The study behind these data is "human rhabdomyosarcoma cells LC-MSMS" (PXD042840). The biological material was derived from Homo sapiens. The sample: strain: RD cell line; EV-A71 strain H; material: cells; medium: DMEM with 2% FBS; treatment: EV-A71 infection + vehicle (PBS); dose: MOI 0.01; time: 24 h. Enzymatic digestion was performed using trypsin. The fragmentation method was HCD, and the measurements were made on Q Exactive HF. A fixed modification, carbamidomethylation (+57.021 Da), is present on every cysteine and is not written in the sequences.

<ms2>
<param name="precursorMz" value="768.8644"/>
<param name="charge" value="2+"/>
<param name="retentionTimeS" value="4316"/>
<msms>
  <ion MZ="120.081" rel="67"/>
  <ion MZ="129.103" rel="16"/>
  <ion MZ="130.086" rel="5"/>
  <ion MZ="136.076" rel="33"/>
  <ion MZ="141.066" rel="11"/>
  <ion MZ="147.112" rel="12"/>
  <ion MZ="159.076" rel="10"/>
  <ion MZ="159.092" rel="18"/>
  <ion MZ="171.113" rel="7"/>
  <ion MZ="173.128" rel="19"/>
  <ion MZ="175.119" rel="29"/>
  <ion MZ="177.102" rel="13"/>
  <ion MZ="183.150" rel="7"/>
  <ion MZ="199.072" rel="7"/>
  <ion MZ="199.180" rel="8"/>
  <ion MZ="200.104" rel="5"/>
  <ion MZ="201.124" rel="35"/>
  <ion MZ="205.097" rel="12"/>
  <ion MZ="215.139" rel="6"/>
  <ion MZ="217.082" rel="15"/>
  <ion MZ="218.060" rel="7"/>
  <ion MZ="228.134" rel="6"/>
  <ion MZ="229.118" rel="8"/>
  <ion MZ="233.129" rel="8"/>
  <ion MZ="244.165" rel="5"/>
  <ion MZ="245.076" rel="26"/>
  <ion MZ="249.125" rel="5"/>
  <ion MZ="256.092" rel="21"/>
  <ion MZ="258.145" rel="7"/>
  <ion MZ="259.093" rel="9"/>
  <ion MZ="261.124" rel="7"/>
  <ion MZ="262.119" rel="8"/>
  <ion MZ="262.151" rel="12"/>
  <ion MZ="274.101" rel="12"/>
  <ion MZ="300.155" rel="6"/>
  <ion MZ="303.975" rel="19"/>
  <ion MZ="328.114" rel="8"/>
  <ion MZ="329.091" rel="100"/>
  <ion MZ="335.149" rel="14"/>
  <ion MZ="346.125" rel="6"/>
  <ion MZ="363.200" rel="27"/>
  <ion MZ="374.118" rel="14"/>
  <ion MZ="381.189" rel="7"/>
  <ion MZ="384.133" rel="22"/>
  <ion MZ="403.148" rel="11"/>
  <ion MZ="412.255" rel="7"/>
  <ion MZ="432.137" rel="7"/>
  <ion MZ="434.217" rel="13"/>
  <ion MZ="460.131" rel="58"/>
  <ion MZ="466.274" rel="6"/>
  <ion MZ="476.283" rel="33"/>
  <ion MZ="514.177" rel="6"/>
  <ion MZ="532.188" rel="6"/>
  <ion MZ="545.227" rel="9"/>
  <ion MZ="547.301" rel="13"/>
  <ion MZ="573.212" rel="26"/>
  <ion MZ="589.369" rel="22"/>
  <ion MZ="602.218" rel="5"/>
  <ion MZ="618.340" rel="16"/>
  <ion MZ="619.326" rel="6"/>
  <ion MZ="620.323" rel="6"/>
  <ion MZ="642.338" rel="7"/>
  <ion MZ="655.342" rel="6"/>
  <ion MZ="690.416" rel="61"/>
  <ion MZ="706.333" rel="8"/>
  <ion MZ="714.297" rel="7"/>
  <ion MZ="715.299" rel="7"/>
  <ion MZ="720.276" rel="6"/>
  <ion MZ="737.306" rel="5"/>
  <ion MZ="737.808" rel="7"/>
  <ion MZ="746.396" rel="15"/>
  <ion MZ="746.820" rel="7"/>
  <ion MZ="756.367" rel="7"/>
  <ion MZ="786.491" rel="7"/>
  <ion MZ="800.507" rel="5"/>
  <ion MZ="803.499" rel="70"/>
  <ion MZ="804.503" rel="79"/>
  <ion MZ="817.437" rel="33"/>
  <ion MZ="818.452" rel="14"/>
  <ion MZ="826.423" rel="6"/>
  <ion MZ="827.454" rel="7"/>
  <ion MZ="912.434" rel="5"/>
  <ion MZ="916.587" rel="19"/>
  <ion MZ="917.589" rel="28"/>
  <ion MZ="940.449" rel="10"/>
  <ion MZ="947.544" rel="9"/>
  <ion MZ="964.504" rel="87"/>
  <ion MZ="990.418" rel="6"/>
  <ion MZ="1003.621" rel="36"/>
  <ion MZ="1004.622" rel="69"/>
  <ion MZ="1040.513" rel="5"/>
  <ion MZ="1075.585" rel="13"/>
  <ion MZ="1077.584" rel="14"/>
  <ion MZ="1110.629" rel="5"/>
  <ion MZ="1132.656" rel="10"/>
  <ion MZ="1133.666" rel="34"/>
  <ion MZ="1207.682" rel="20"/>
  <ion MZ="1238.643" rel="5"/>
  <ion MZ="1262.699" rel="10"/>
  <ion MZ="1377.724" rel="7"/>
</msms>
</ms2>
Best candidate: CGQ[-17.0265]MIFAQALVCR (medium)
Fragment ions: 120.081 is imm(F), 175.119 is y(1)+, 218.060 is b(2)+, 329.091 is b(3)+, 335.149 is y(2)+, 412.255 is int(QALV), 432.137 is a(4)+, 434.217 is y(3)+, 460.131 is b(4)+, 547.301 is y(4)+, 573.212 is b(5)+, 618.340 is y(5)+, 720.276 is b(6)+, 746.396 is y(6)+, 817.437 is y(7)+, 964.504 is y(8)+, 990.418 is b(9)+, 1077.584 is y(9)+